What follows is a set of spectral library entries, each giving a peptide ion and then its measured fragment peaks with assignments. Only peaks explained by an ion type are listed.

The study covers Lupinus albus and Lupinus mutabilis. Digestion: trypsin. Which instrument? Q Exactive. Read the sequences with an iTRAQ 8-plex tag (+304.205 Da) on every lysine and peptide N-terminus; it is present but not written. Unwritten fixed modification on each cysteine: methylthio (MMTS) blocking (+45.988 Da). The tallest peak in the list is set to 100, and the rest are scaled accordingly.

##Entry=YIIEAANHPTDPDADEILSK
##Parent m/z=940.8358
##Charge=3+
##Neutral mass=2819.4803
m/e	abundance	Annotation
102.055	5.8	E immonium
136.078	17.3	Y immonium
284.126	7.5	PDA internal
305.212	40.1	intact tag
399.151	12.8	DPDA internal
468.275	69.6	b1
528.194	8.4	PDADE internal
538.349	43.2	y2
581.360	41.7	b2
608.836	38.9	b8^2
641.274	10.0	PDADEI internal
651.434	41.4	y3
694.442	28.4	b3
707.894	10.5	b10^2
756.391	23.7	b11-H2O^2
765.402	100.0	b11^2
802.921	33.6	y12^2
823.489	35.4	b4
862.440	14.3	b13-H2O^2
871.446	27.8	b13^2
934.831	40.5	parent-H2O^3
963.990	14.7	y15^2
965.569	38.3	b6
1028.991	34.9	b16^2
1051.604	9.2	a7
1079.606	97.6	b7
1085.535	17.6	b17^2
1177.114	20.0	y19^2
1188.673	14.8	a8
1194.634	7.8	y8
1216.659	37.1	b8
1291.703	87.2	y9
1406.723	11.3	y10
1507.761	10.2	y11
1529.779	10.2	b11
1604.825	40.8	y12
Reliability: 99%

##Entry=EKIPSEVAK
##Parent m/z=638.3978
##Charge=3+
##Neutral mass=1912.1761
m/e	abundance	Annotation
305.211	16.5	intact tag
314.137	5.8	PSE internal
433.778	78.4	b2^2
451.320	33.7	y1
490.323	100.0	b3^2
522.356	27.7	y2
621.427	15.3	y3
646.884	33.8	b6^2
696.420	14.5	b7^2
731.944	14.8	b8^2
740.464	11.0	y8^2
837.501	12.3	y5
866.546	12.6	b2
934.550	65.0	y6
979.639	15.0	b3
Reliability: 99%

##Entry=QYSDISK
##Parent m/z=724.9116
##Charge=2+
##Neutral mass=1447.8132
m/e	abundance	Annotation
305.213	41.2	intact tag
405.275	14.1	a1
433.271	100.0	b1
451.319	55.8	y1
538.350	19.1	y2
596.337	13.3	b2
651.436	15.9	y3
715.908	12.3	parent-H2O^2
716.410	19.3	parent-H2O^2 M+1
798.393	36.8	b4
853.492	15.6	y5
911.476	16.5	b5
1016.555	28.1	y6
Reliability: 99%